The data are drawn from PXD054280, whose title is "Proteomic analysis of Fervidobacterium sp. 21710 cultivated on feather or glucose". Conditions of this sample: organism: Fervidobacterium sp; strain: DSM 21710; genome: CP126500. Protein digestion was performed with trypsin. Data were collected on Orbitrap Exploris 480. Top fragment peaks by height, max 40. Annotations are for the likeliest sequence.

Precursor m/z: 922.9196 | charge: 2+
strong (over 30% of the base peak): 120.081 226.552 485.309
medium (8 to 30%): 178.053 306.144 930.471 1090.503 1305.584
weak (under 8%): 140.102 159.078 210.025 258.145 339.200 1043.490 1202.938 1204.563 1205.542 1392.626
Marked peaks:
| m/z | ion |
|---|---|
| 485.31 | y4 |
| 930.47 | y8 |
| 1090.50 | y9 +C[Carbamidomethyl] |
| 1204.56 | y10 +N |
| 1305.58 | y11 +T |
| 1392.63 | y12 +S |
| 159.08 | b2 +TG |
| 306.14 | b3 +F |
| 258.15 | y2-NH3 |
| 120.08 | immonium F |
Possible identities:
- TGFFSTNC[Carbamidomethyl]GMQEPLQK	99%
Mods: carbamidomethylation on C8
Matched intensity: 51%
Bond coverage: 8 of 15
Neutral mass: 1843.825 Da